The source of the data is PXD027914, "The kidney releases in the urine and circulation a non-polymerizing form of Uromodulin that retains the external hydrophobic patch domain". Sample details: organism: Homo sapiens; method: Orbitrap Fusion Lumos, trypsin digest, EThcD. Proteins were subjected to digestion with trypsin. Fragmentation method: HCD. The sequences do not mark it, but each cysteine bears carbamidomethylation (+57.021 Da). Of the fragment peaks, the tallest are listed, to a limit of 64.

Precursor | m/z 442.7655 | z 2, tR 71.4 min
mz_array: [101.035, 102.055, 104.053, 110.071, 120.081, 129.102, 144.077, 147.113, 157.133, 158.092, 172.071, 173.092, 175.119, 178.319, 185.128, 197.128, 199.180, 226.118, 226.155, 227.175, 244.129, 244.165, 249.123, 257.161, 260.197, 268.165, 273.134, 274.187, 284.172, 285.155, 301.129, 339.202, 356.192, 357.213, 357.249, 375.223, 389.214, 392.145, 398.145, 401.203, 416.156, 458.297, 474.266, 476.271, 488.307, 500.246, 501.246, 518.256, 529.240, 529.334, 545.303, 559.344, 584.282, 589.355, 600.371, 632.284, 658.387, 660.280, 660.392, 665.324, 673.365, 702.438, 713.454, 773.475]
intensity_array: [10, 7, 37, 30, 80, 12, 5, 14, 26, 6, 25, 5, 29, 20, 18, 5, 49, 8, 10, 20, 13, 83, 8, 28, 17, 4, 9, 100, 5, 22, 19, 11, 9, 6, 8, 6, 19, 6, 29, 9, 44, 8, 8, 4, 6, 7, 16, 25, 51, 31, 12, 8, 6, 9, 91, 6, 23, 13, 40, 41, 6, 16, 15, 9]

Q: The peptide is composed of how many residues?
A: Residue count: 9.

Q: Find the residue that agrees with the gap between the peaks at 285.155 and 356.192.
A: That is a gap of 71.037, so it matches alanine (A) (residue mass 71.037).

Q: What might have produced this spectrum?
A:
  [+43.0058]-GAIAATLPK [0.85]
  other [0.15]

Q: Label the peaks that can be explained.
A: 101.035 is b(1); 129.102 is y(1)-H2O; 144.077 is a(2); 147.113 is y(1); 172.071 is b(2); 226.118 is int(AAT-H2O); 226.155 is y(2)-H2O; 244.129 is int(AAT); 244.165 is y(2); 257.161 is a(3); 285.155 is b(3); 356.192 is b(4); 357.213 is int(IAAT); 357.249 is y(3); 458.297 is y(4); 529.334 is y(5); 600.371 is y(6); 713.454 is y(7)